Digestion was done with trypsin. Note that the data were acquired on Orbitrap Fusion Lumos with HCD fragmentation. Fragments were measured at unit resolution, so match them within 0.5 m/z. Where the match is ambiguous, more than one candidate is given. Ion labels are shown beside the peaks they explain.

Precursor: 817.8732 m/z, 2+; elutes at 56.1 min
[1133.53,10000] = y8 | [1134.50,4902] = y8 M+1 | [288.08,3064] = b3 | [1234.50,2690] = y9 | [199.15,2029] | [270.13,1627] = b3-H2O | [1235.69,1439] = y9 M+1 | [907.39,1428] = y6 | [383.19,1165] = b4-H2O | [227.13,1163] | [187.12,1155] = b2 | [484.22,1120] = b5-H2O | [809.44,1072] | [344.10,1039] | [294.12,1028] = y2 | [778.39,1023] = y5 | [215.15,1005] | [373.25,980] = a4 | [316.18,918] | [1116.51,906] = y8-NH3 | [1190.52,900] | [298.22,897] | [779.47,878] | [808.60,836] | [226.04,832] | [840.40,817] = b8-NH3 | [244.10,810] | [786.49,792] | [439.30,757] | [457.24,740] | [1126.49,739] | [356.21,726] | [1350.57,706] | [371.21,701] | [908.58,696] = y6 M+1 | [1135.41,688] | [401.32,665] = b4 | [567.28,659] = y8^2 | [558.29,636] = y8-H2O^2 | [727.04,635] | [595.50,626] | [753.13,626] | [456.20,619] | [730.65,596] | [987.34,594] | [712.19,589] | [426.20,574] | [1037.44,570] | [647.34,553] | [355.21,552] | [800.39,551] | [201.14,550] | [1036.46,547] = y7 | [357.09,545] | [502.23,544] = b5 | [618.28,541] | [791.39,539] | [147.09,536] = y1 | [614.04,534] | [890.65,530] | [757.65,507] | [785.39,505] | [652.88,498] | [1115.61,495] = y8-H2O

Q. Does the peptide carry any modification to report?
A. Yes, as follows: N-ethylmaleimide on C9.

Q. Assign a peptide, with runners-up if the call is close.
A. ADTLTPEEC[Nethylmaleimide]QQFK - 0.99

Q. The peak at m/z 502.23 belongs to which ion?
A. The peak at m/z 502.23 belongs to b5, i.e. the first 5 residues (ADTLT), charge 1+.

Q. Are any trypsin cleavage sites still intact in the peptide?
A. Missed sites: 0.

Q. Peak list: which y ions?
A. y1, y2, y5, y6, y7, y8 and y9.